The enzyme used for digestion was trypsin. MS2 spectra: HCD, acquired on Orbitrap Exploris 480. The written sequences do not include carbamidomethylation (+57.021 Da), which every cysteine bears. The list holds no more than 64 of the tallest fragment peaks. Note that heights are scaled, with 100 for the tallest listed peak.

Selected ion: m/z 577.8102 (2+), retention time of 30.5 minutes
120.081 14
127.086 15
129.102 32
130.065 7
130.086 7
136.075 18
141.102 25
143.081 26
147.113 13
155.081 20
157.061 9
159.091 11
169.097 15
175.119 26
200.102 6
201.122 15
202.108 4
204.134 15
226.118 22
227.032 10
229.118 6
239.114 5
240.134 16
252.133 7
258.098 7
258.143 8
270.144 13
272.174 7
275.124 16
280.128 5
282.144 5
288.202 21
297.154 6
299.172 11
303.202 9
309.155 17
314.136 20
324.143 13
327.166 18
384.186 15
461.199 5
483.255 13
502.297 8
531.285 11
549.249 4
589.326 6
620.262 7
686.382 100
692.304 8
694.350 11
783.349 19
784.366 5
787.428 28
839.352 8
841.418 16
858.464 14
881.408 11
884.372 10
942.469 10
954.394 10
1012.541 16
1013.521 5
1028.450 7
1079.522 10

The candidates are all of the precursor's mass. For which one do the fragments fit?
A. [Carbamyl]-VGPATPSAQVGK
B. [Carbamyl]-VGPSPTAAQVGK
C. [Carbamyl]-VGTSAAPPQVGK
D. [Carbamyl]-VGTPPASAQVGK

A
b and y ions with a match: 12 for A, 10 for B, 6 for C and 8 for D.

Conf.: probable
Interpreted peaks:
129.102  y1-H2O
130.086  y1-NH3
143.081  b1
147.113  y1
200.102  b2
204.134  y2
226.118  int(GPA)
252.133  int(PAT-H2O)
270.144  int(PAT)
297.154  b3
299.172  int(AQV)
303.202  y3
327.166  int(GPAT)
384.186  int(PSAQ)
483.255  int(PSAQV)
502.297  y5
589.326  y6
686.382  y7
787.428  y8
858.464  y9
1012.541  y11